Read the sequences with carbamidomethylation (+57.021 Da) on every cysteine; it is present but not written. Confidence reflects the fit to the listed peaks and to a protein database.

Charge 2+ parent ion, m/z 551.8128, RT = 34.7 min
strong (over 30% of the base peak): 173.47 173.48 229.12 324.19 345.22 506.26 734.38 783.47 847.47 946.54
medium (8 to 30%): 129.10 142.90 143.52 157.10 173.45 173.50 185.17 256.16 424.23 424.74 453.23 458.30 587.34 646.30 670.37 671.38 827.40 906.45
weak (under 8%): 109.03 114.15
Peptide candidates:
- GVVLM(ox)ELPTK	0.99
Theoretical neutral mass: 1101.6104 Da
Error: +0.6 ppm
Intensity explained: 51%
Cleavages seen: 6 of 9
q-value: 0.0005
Residues the ladder does not order: G1-V2, P8-K10
Peak annotations:
129.10 → a2
157.10 → b2
256.16 → b3
345.22 → y3
424.23 → y7++
424.74 → y7++ 13C
458.30 → y4
587.34 → y5
734.38 → y6
783.47 → y7-CH4SO
847.47 → y7
946.54 → y8

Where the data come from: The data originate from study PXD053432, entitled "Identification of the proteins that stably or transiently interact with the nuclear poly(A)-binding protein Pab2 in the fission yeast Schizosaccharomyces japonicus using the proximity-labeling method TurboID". Sample source (organism): Schizosaccharomyces japonicus. Digestion protease: trypsin. Note that the data were acquired on Orbitrap Fusion with HCD fragmentation.